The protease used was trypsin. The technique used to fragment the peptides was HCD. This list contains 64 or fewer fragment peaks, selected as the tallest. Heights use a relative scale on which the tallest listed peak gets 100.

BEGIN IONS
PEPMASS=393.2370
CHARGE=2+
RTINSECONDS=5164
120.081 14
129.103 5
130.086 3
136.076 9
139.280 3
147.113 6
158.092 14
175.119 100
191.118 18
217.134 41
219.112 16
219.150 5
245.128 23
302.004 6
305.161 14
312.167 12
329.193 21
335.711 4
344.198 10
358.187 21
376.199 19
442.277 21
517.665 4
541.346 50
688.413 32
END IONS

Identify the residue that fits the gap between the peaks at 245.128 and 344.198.
The separation is 99.070, consistent with valine (V) at residue mass 99.068.

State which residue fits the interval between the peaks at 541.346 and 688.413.
The gap comes to 147.067. The residue that fits is phenylalanine (F), residue mass 147.068.

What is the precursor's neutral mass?
784.459 Da; that is (m/z − 1.00728) times 2.

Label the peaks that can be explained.
- y1 +R, 175.119
- y3 +PG, 329.193
- y4 +I, 442.277
- y5 +V, 541.346
- y6 +F, 688.413
- b2 +PF, 245.128
- b3 +V, 344.198
- y1-NH3, 158.092
- y3-NH3, 312.167
- a2, 217.134
- F immonium, 120.081

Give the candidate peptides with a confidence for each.
  PFVIPGR - 99%